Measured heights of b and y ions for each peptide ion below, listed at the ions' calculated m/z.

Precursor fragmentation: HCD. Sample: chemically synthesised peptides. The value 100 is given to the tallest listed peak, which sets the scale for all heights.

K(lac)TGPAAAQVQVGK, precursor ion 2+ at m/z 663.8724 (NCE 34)
<pre>
147.113 -> 13 = y1
204.134 -> 45 = y2
302.171 -> 37 = b2
303.203 -> 31 = y3
359.193 -> 19 = b3
431.261 -> 24 = y4
484.780 -> 16 = y10++
513.291 -> 5 = y11++
530.330 -> 30 = y5
598.320 -> 5 = b6
658.388 -> 24 = y6
729.425 -> 39 = y7
797.415 -> 8 = b8
800.462 -> 46 = y8
871.500 -> 19 = y9
896.484 -> 3 = b9
968.552 -> 41 = y10
1024.542 -> 5 = b10
1025.574 -> 100 = y11
1126.621 -> 38 = y12
</pre>

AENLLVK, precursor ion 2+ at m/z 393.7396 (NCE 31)
<pre>
147.113 -> 100 = y1
201.087 -> 63 = b2
236.678 -> 1 = y4++
246.181 -> 44 = y2
293.700 -> 2 = y5++
315.130 -> 16 = b3
359.265 -> 24 = y3
428.214 -> 6 = b4
472.349 -> 14 = y4
586.392 -> 98 = y5
715.435 -> 33 = y6
</pre>

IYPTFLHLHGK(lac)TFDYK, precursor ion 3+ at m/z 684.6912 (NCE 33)
<pre>
147.113 -> 30 = y1
277.155 -> 20 = b2
310.176 -> 100 = y2
425.203 -> 12 = y3
534.261 -> 5 = y8++
572.271 -> 8 = y4
622.324 -> 2 = b5
659.333 -> 22 = y10++
673.319 -> 12 = y5
715.875 -> 12 = y11++
789.409 -> 29 = y12++
839.933 -> 29 = y13++
873.435 -> 7 = y6
888.459 -> 59 = y14++
930.457 -> 40 = y7
969.991 -> 3 = y15++
1067.516 -> 51 = y8
1180.600 -> 26 = y9
1317.659 -> 23 = y10
1430.743 -> 5 = y11
</pre>

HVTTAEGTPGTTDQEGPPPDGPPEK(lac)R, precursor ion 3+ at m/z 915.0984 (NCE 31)
<pre>
175.119 -> 67 = y1
237.135 -> 31 = b2
338.182 -> 4 = b3
349.695 -> 11 = y5++
375.235 -> 27 = y2
484.246 -> 10 = y8++
510.267 -> 10 = b5
532.772 -> 36 = y9++
577.278 -> 2 = b12++
581.299 -> 100 = y10++
601.330 -> 31 = y4
609.809 -> 8 = y11++
634.791 -> 4 = b13++
639.310 -> 11 = b6
696.331 -> 18 = b7
698.383 -> 31 = y5
755.405 -> 64 = y6
791.853 -> 2 = b16++
797.379 -> 94 = b8
840.379 -> 3 = b17++
870.432 -> 14 = y7
951.453 -> 3 = b10
967.484 -> 65 = y8
973.958 -> 7 = y18++
1052.501 -> 6 = b11
1064.537 -> 53 = y9
1117.514 -> 1 = y21++
1120.509 -> 3 = b23++
1153.548 -> 12 = b12
1161.590 -> 23 = y10
1218.611 -> 17 = y11
1285.088 -> 2 = b25++
1347.654 -> 3 = y12
1475.713 -> 1 = y13
1582.698 -> 13 = b16
1590.739 -> 1 = y14
1679.751 -> 4 = b17
1988.883 -> 1 = b20
</pre>

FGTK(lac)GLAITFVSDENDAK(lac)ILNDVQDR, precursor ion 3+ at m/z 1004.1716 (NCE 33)
<pre>
175.119 -> 30 = y1
205.097 -> 3 = b2
290.146 -> 10 = y2
306.145 -> 2 = b3
418.204 -> 16 = y3
481.271 -> 1 = b9++
506.261 -> 3 = b4
517.273 -> 29 = y4
563.282 -> 1 = b5
586.817 -> 2 = y9++
632.300 -> 20 = y5
676.366 -> 8 = b6
746.343 -> 58 = y6
747.404 -> 11 = b7
859.427 -> 100 = y7
860.488 -> 5 = b8
961.535 -> 5 = b9
972.511 -> 82 = y8
1108.604 -> 5 = b10
1172.627 -> 32 = y9
1207.672 -> 6 = b11
1243.664 -> 17 = y10
1358.691 -> 8 = y11
1472.734 -> 8 = y12
1601.777 -> 3 = y13
1716.803 -> 1 = y14
1803.836 -> 5 = y15
1838.881 -> 2 = b17
</pre>

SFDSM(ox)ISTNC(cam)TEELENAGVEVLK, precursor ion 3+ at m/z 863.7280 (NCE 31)
<pre>
147.113 -> 92 = y1
235.108 -> 69 = b2
260.197 -> 39 = y2
350.135 -> 39 = b3
359.265 -> 46 = y3
437.167 -> 22 = b4
488.308 -> 81 = y4
584.202 -> 57 = b5
587.376 -> 20 = y5
644.398 -> 100 = y6
697.286 -> 53 = b6
715.435 -> 26 = y7
784.318 -> 21 = b7
795.888 -> 24 = y14++
829.478 -> 86 = y8
885.366 -> 1 = b8
958.520 -> 88 = y9
999.409 -> 4 = b9
1071.604 -> 50 = y10
1077.009 -> 3 = y19++
1200.647 -> 36 = y11
1329.690 -> 6 = y12
1430.737 -> 9 = y13
</pre>

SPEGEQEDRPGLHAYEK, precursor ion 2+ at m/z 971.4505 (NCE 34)
<pre>
147.113 -> 49 = y1
185.092 -> 61 = b2
276.155 -> 61 = y2
314.135 -> 34 = b3
371.156 -> 19 = b4
439.219 -> 99 = y3
500.199 -> 37 = b5
510.256 -> 100 = y4
628.257 -> 9 = b6
647.315 -> 29 = y5
648.297 -> 8 = b12++
716.826 -> 94 = b13++
721.855 -> 12 = y12++
752.345 -> 65 = b14++
757.300 -> 13 = b7
760.399 -> 8 = y6
786.376 -> 15 = y13++
814.887 -> 53 = y14++
833.876 -> 32 = b15++
872.327 -> 27 = b8
879.408 -> 10 = y15++
898.398 -> 36 = b16++
914.473 -> 42 = y8
927.935 -> 38 = y16++
1028.428 -> 45 = b9
1070.574 -> 73 = y9
1185.601 -> 42 = y10
1295.586 -> 75 = b12
1314.644 -> 46 = y11
1432.645 -> 48 = b13
1442.702 -> 37 = y12
1503.682 -> 38 = b14
1571.745 -> 9 = y13
1628.766 -> 46 = y14
1666.746 -> 9 = b15
1757.809 -> 25 = y15
</pre>

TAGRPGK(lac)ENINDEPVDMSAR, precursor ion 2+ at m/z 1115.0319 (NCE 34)
<pre>
175.119 -> 32 = y1
386.215 -> 20 = b4
464.229 -> 100 = y4
775.377 -> 41 = y7
776.374 -> 10 = b14++
904.419 -> 79 = y8
922.428 -> 15 = y16++
1210.617 -> 9 = b11
1246.573 -> 8 = y11
1325.644 -> 89 = b12
1360.616 -> 14 = y12
1454.687 -> 14 = b13
1765.835 -> 30 = b16
1843.849 -> 19 = y16
</pre>

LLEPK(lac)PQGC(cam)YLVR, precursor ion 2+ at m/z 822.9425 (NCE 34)
<pre>
175.119 -> 100 = y1
227.175 -> 66 = b2
274.187 -> 8 = y2
356.218 -> 11 = b3
767.387 -> 5 = y6
</pre>